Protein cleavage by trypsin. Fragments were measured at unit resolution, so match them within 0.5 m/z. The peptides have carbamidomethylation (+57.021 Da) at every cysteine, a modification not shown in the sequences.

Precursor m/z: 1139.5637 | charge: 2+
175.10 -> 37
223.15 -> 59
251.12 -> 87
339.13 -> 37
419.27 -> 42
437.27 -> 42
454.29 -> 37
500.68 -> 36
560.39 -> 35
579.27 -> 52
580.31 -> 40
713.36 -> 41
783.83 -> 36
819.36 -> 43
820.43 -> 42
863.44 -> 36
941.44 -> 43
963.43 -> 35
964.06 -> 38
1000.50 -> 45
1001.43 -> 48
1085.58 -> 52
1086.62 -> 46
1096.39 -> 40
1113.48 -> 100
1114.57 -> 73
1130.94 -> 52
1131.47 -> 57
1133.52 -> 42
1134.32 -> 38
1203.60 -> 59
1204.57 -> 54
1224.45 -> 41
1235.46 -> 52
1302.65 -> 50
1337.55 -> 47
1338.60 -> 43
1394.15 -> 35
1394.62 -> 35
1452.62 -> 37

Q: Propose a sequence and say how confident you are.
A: {"HLWYLLDLKQMEEPCRF": "99%"}

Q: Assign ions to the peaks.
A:
ion	m/z
b2	251.12
a2	223.15
y4	579.27
y10	1337.55
b7	941.44
y10 M+1	1338.60
b3	437.27
b3-H2O	419.27
y9	1224.45
b5	713.36
y8	1096.39
y11	1452.62
y12^2	783.83

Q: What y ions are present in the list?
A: y4, y8, y9, y10, y11 and y12.

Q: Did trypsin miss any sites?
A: Count: 2. Location: after K9 and R16.

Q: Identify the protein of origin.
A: Glycodelin (PAEP, P09466), residues 164 to 180.